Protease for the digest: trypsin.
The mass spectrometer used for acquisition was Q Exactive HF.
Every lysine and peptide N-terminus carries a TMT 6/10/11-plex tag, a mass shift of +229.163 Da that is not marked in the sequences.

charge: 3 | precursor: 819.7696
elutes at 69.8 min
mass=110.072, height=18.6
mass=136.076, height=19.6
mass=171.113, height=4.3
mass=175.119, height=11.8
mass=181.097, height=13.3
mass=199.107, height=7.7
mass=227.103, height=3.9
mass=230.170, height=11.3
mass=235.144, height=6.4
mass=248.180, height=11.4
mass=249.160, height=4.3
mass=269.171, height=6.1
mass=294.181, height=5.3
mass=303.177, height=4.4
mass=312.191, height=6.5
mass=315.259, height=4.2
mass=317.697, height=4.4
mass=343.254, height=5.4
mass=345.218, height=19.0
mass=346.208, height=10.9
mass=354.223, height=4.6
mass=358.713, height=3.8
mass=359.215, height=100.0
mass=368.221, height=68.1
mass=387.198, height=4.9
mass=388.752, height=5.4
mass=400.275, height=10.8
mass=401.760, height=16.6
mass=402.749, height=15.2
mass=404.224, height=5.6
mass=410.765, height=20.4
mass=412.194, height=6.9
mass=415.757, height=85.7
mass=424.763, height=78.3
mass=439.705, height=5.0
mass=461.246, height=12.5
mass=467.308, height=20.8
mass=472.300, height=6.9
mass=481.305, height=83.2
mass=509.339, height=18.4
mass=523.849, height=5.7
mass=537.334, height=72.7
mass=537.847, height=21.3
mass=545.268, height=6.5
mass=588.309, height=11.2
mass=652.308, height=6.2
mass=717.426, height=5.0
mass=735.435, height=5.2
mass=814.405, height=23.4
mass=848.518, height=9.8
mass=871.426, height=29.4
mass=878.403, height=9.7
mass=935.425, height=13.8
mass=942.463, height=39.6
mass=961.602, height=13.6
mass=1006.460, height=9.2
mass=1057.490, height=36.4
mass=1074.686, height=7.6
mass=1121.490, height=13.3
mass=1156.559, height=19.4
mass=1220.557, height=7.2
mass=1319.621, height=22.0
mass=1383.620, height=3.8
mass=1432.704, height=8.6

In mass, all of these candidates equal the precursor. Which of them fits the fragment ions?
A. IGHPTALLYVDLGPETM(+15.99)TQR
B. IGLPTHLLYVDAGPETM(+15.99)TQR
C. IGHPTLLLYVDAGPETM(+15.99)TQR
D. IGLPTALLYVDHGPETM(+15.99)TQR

Candidate C. Matched ions (b and y): 14 for A, 19 for B, 24 for C and 9 for D.

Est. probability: 99%
Explained peaks:
Imm-H: 110.072
Imm-Y: 136.076
internal-PT-CO: 171.113
y1: 175.119
internal-PT-H2O: 181.097
internal-PT: 199.107
internal-PE: 227.103
intact tag: 230.170
b3++: 269.171
internal-PTL-H2O: 294.181
y2: 303.177
internal-PTL: 312.191
a1: 315.259
b4++: 317.697
b1: 343.254
b5-H2O++: 359.215
b5++: 368.221
y3-NH3: 387.198
b2: 400.275
y3: 404.224
b6-H2O++: 415.757
b6++: 424.763
y7++: 439.705
b7-H2O++: 472.300
b7++: 481.305
a3: 509.339
b3: 537.334
b8++: 537.847
y5-CH4SO: 588.309
y5: 652.308
b5-H2O: 717.426
b5: 735.435
y7-CH4SO: 814.405
b6: 848.518
y8-CH4SO: 871.426
y7: 878.403
y8: 935.425
y9-CH4SO: 942.463
b7: 961.602
y9: 1006.460
y10-CH4SO: 1057.490
b8: 1074.686
y10: 1121.490
y11-CH4SO: 1156.559
y11: 1220.557
y12-CH4SO: 1319.621
y12: 1383.620
y13-CH4SO: 1432.704